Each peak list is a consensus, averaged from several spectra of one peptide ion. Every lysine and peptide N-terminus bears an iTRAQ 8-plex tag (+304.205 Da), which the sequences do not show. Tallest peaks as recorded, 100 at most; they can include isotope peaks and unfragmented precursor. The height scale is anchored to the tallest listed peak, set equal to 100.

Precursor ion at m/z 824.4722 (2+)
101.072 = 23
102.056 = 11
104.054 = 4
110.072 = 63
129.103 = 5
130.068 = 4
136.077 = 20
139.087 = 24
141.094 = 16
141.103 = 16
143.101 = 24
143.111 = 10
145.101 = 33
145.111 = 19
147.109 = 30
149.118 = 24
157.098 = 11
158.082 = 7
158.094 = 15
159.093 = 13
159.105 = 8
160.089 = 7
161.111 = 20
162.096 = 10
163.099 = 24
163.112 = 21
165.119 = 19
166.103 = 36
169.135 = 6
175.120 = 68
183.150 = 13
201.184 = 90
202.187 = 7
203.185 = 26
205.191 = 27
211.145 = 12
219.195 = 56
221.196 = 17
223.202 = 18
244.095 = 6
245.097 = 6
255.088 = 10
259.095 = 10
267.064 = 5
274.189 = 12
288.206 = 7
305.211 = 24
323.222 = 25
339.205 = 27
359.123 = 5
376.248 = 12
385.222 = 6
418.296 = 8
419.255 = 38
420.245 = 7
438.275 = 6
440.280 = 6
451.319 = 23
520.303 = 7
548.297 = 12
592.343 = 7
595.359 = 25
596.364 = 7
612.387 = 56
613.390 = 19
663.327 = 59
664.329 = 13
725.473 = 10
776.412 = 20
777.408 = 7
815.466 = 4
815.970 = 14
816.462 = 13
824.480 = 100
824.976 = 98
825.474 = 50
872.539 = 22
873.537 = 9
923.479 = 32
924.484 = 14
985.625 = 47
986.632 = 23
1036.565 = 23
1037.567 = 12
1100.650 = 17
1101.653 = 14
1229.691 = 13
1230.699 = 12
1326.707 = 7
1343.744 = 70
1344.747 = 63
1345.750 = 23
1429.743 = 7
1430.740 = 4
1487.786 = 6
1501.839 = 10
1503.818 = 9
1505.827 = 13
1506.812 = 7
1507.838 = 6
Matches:
* NEDIFIPLQVR [99%]
Modifications: only the fixed ones | Bonds covered: 8 of 10 | Source protein: N-acetylmuramoyl-L-alanine amidase AmiC (amiC, P63883) | Organism: Escherichia coli
Ion assignments:
y1	175.120
y2	274.189
y5	612.387
y6	725.473
y7	872.539
y8	985.625
y9	1100.650
y10	1229.691
b1	419.255
b2	548.297
b3	663.327
b4	776.412
b5	923.479
b6	1036.565
y1-NH3	158.094
y3-NH3	385.222
y5-NH3	595.359
a2	520.303
p-H2O++	815.466
p-NH3++	815.970
p++	824.480
int(PLQ)	339.205
int(PLQV)	438.275
Q immonium	101.072
E immonium	102.056
cleaved tag	305.211
y5-NH3 isotope	596.364
y5 isotope	613.390
b3 isotope	664.329
b4 isotope	777.408
p-NH3++ isotope	816.462
p++ isotope	824.976
p++ 2nd isotope	825.474
y7 isotope	873.537
b5 isotope	924.484
y8 isotope	986.632
b6 isotope	1037.567
y9 isotope	1101.653
y10 isotope	1230.699

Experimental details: This sample is of Escherichia coli origin. Fragmentation used: HCD.